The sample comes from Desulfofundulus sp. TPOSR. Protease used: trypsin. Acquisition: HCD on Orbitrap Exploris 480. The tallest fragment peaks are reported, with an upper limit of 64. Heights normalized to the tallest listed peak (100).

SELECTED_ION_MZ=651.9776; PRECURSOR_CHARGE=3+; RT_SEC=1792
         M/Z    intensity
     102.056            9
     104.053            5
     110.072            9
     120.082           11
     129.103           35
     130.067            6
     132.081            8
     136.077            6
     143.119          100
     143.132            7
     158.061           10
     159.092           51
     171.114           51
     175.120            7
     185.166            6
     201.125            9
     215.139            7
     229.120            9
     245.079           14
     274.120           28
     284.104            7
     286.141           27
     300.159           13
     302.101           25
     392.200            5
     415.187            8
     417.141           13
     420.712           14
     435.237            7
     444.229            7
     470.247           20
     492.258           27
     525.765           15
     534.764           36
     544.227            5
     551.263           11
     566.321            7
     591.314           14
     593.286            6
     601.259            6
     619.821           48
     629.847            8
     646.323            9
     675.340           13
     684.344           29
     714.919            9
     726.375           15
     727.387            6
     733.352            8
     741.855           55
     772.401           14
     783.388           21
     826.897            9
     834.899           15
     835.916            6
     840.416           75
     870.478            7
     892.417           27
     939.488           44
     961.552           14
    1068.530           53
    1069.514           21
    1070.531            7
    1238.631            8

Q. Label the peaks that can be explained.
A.
mz,ion
175.120,y(1)
435.237,y(3)
492.258,y(4)
726.375,y(6)
783.388,y(7)
392.200,y(7)(2+)
840.416,y(8)
420.712,y(8)(2+)
939.488,y(9)
470.247,y(9)(2+)
1068.530,y(10)
534.764,y(10)(2+)
591.314,y(11)(2+)
1238.631,y(12)
619.821,y(12)(2+)
684.344,y(13)(2+)
741.855,y(14)(2+)
834.899,y(15)(2+)
892.417,y(16)(2+)
171.114,b(2)
286.141,b(3)
525.765,y(10)-H2O(2+)
675.340,y(13)-H2O(2+)
733.352,y(14)-NH3(2+)
143.119,a(2)
201.125,internal LD-CO
229.120,internal LD
245.079,internal DE
300.159,internal EGI
302.101,internal DEG
415.187,internal DEGI
417.141,internal DWD
102.056,E immonium
110.072,H immonium
136.077,Y immonium
159.092,W immonium

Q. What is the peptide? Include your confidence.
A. {"GLDWDEGIEVGGPHGPYR": "near certain, 99%"}

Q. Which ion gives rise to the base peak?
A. The peak at m/z 143.119 is assigned to a(2), which represents the first 2 residues (GL), charge 1+, minus CO.